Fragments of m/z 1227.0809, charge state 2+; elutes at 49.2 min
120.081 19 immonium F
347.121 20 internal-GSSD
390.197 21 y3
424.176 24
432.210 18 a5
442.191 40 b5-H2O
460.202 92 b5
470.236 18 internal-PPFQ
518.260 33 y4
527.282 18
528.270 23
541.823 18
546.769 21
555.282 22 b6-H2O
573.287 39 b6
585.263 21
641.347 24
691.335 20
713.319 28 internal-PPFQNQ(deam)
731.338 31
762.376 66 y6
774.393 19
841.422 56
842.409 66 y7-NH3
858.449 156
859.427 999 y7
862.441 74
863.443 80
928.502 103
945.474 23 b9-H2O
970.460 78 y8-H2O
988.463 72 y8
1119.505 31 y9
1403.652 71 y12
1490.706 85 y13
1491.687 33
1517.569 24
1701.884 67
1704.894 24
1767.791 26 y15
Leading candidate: LGSSDILNYSGNLMEPPFQNQ(deam)K, probability 50% or LGSSDILNYSGNLMEPPFQN(deam)QK, probability 45%
Too few site-determining ions to place the modification firmly.
Protein match: Thioredoxin domain-containing protein 9 (TXNDC9, O14530)
Organism: Homo sapiens

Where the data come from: This one is from Homo sapiens. The enzyme used for digestion was trypsin. Fragmentation type: HCD.